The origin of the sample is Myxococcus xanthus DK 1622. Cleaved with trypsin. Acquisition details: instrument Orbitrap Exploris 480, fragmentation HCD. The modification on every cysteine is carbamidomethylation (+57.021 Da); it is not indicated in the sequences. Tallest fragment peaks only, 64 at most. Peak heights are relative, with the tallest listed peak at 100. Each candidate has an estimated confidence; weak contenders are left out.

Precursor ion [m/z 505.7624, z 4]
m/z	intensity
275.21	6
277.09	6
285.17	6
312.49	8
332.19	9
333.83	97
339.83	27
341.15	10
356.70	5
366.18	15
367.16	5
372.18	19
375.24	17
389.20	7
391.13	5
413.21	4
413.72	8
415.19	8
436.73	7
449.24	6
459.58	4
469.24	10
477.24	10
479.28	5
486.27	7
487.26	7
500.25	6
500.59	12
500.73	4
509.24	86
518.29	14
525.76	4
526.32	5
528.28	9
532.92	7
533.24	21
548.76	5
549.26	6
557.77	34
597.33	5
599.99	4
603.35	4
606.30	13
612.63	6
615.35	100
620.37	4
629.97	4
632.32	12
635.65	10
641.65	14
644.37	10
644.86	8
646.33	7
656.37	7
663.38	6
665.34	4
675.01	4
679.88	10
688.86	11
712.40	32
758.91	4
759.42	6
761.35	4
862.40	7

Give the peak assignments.
y2 at 275.21, y5 at 518.29, y6 at 615.35, y7 at 712.40, y7 2+ at 356.70, y14 2+ at 679.88, y16 2+ at 758.91, b2 at 277.09, b3 at 391.13, b10 2+ at 509.24, b11 2+ at 557.77, b12 2+ at 606.30, y6-H2O at 597.33, b10-NH3 2+ at 500.73, b11-H2O 2+ at 548.76, b11-NH3 2+ at 549.26, int(GAR) at 285.17, int(PGGE) at 341.15, int(PGGEK) at 469.24, int(PPPPP) at 486.27, y16 2+ isotope at 759.42

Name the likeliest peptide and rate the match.
M(+15.99)ENLGTAGARPPPPPGGEKK - secure, 99%